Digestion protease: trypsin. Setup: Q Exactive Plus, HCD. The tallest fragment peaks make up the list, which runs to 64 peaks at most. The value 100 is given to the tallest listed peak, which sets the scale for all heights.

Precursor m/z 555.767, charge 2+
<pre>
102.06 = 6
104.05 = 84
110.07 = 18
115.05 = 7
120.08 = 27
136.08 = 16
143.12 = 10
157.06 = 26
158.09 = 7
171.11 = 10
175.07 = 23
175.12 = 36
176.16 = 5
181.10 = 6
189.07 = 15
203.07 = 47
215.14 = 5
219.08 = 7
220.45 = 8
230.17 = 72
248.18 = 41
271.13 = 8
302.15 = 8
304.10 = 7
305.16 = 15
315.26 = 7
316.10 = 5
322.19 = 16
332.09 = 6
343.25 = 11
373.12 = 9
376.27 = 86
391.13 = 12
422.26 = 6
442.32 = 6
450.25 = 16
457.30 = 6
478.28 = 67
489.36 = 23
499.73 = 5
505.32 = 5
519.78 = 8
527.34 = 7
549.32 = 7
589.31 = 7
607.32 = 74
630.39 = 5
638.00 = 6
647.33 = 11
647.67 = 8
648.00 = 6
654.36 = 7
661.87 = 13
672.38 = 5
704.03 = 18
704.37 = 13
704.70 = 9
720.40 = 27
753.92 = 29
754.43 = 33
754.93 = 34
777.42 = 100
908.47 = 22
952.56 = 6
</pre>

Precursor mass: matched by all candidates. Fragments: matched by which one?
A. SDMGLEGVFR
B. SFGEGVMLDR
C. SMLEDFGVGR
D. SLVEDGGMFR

A

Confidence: high, 99%
Ion assignments: 175.12: y1 | 322.19: y2 | 478.28: y4 | 607.32: y5 | 720.40: y6 | 777.42: y7 | 908.47: y8 | 203.07: b2 | 391.13: b4 | 158.09: y1-NH3 | 305.16: y2-NH3 | 589.31: y5-H2O | 316.10: b3-H2O | 373.12: b4-H2O | 175.07: a2 | 143.12: internal GL-CO | 171.11: internal GL | 189.07: internal MG | 302.15: internal MGL | 304.10: internal DMG | 102.06: immonium E | 104.05: immonium M | 120.08: immonium F